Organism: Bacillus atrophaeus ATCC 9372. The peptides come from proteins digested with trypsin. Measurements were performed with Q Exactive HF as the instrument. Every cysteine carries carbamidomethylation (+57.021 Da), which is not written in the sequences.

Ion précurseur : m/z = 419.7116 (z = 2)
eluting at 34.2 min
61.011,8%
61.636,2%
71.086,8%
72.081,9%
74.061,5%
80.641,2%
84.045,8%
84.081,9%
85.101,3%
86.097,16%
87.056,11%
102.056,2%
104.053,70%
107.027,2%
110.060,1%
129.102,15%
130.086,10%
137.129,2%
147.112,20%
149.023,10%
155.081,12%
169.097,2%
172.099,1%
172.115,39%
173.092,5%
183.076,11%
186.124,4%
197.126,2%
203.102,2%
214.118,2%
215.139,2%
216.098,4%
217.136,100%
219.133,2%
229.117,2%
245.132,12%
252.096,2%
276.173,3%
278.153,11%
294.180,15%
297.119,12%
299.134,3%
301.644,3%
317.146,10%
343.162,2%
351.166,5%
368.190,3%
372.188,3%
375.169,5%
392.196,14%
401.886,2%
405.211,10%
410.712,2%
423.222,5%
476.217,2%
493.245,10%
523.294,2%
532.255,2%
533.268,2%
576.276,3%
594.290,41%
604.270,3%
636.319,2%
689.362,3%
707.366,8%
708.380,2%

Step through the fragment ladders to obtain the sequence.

Neutral mass 837.409 Da (precursor m/z 419.7116, 2+).

y series from the C-terminal end, starting value H2O + H+ (19.018):
y1 147.112: +128.094 = K
y2 278.153: +131.041 = M
y3 392.196: +114.043 = N
y4 493.245: +101.049 = T
y5 594.290: +101.045 = T
y6 707.366: +113.076 = L/I
The last y ion falls 131.05 short of MH+, which corresponds to M

MLTTNMK is the matched peptide, and its calculated mass is 837.409 Da. The masses do not tell L from I, so that choice is not read from the ladders.

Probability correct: 0.99
Assigned peaks:
74.06 Imm-T
84.08 Imm-K-NH3
86.10 Imm-L/I
87.06 Imm-N
104.05 Imm-M
129.10 y(1)-H2O
130.09 y(1)-NH3
147.11 y(1)
203.10 int. TT
215.14 int. LT
216.10 int. TN
217.14 a(2)
245.13 b(2)
278.15 y(2)
299.13 int. TTN-H2O
317.15 int. TTN
375.17 y(3)-NH3
392.20 y(3)
410.71 p-H2O^2
476.22 y(4)-NH3
493.25 y(4)
576.28 y(5)-H2O
594.29 y(5)
689.36 y(6)-H2O
707.37 y(6)